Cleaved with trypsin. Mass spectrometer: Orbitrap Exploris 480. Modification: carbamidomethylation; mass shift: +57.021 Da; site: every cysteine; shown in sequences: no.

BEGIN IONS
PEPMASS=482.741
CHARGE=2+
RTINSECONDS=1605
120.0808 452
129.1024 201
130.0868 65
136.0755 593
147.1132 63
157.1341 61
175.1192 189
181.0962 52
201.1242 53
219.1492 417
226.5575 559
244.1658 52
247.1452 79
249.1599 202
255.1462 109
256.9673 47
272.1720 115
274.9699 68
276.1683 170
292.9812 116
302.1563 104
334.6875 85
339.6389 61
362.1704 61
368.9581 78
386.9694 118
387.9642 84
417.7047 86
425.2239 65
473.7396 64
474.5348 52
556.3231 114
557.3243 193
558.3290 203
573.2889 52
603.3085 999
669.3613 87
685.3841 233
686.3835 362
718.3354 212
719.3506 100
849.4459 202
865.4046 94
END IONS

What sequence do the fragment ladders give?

The neutral mass is 963.467 Da for the 2+ precursor at m/z 482.741.

The y ladder begins at 19.018 (water plus a proton) and is read from the C-terminus:
y1 175.1192: +156.1014 = R
y2 276.1683: +101.0491 = T
y? 603.3085: +327.1402 = a gap of unknown composition
y? 718.3354: +115.0269 = D
y? 865.4046: +147.0692 = F
Last y ion to MH+: 99.07 = V

Reading the b ions from the N-terminus, with a proton (1.007) as the start:
b2 247.1452: +246.1379 = tentatively F + V, order unknown
b3 362.1704: +115.0252 = D

What the steps support is VFD<gap 327.1402>TR; they leave the rest open.

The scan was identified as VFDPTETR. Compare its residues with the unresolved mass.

327.1402 = PTE (calculated 327.143)
Whole peptide: calculated 963.466 Da, measured 963.467.

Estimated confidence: confident
Assignments: 120.0808 = immonium F, 175.1192 = y1, 219.1492 = a2, 247.1452 = b2, 276.1683 = y2, 302.1563 = y5^2+, 362.1704 = b3, 473.7396 = parent-H2O^2+, 603.3085 = y5, 718.3354 = y6, 865.4046 = y7